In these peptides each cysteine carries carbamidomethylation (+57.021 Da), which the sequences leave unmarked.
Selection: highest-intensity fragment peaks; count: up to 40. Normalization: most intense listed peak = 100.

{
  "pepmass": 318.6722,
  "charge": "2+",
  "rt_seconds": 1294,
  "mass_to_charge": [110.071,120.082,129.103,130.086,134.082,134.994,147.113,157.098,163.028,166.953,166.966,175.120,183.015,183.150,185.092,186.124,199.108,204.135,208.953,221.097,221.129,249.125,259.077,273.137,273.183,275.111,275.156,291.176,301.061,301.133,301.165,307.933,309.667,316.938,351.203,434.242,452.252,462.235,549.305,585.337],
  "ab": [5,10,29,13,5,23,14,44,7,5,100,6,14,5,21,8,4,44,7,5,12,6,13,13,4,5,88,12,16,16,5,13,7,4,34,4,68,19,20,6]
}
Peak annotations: y1 = 147.113, y2 = 204.135, y3 = 351.203, y4 = 452.252, y5 = 549.305, y5 2+ = 275.156, b2 = 185.092, y1-H2O = 129.103, y1-NH3 = 130.086, y2-H2O = 186.124, y4-H2O = 434.242, a2 = 157.098, parent-H2O 2+ = 309.667, int(PT) = 199.108, int(TF-CO) = 221.129, int(TF) = 249.125, F immonium = 120.082
Best candidate: SPTFGK - 0.99
PTMs: none | Error: +3.1 ppm | Backbone bonds with an ion: 5 of 5 | Protein match: Palmitoyltransferase ZDHHC5 (ZDHHC5, Q9C0B5) | Location: 409-414 | Observed mass: 635.330 Da

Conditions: Sampled organism(s): Homo sapiens. Proteolysis: trypsin. Fragmentation was done with HCD.